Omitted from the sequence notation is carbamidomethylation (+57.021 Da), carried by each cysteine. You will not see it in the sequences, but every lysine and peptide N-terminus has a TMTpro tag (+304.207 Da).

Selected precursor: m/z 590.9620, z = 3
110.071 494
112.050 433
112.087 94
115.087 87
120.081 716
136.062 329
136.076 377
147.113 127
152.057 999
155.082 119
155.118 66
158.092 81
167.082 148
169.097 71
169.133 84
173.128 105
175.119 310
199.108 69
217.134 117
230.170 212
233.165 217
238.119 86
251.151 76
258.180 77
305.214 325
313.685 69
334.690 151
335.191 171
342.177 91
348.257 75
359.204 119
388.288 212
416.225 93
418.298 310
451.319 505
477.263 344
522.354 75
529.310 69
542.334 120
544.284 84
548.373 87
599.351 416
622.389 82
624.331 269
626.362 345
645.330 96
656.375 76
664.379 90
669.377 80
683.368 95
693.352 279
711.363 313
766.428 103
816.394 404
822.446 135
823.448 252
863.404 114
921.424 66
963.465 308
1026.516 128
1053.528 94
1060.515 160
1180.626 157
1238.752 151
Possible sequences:
#1 GDFSPFGNTQGPSR - 99%
PTMs: only the fixed ones | Formula: C71[13C]7H116N20[15N]2O25 | Precursor error: -0.9 ppm | Matched intensity: 33% | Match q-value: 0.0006 | Neutral mass: 1769.864 Da
Peaks accounted for:
112.087 immonium R-17
120.081 immonium F
158.092 y1-17
175.119 y1
305.214 tag ion
342.177 y3-17
359.204 y3
416.225 y4
477.263 b2
544.284 y5
624.331 b3
645.330 y6
683.368 a4
693.352 b4-18
711.363 b4
816.394 y8
963.465 y9
1060.515 y10

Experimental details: The sample comes from Rattus norvegicus. The sample: material: hippocampus; time: young adult (8 weeks old at start); extract: phosphopeptide enrichment; tmt mix: ethanol gavage and water gavage rats; fraction: 10. Digestion protease: trypsin. Run on Q Exactive HF.